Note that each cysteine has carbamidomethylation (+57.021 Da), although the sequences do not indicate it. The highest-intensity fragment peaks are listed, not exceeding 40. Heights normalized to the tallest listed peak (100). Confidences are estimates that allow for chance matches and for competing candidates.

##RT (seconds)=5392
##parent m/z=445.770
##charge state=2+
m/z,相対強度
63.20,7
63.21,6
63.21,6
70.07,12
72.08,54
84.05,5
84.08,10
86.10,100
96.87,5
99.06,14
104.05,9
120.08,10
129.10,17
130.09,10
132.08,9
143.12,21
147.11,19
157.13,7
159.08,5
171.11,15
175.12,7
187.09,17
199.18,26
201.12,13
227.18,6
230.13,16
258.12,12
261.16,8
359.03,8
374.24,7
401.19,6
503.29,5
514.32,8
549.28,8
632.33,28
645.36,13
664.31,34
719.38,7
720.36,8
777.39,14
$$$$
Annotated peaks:
ion	m/z
y1	147.11
b4	514.32
b5	645.36
y1-H2O	129.10
y1-NH3	130.09
Imm-V	72.08
Imm-K-NH3	84.08
Imm-L/I	86.10
Imm-M	104.05
What it could be:
* RILMMVK 0.90
Mods: none
Formula: C39H75N11O8S2
Theoretical neutral mass: 889.5242 Da
Bond coverage: 3 of 6
Precursor neutral mass: 889.525 Da
Residues whose order the peaks leave open: R1-M4

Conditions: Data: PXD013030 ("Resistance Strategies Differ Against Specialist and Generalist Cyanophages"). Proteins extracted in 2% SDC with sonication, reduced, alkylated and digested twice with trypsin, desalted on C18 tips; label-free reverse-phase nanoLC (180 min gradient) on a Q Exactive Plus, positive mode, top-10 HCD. Experimental condition: organism: Synechococcus; treatment: cyanophage infection. Proteins were cut into peptides with trypsin. Which fragmentation method? HCD.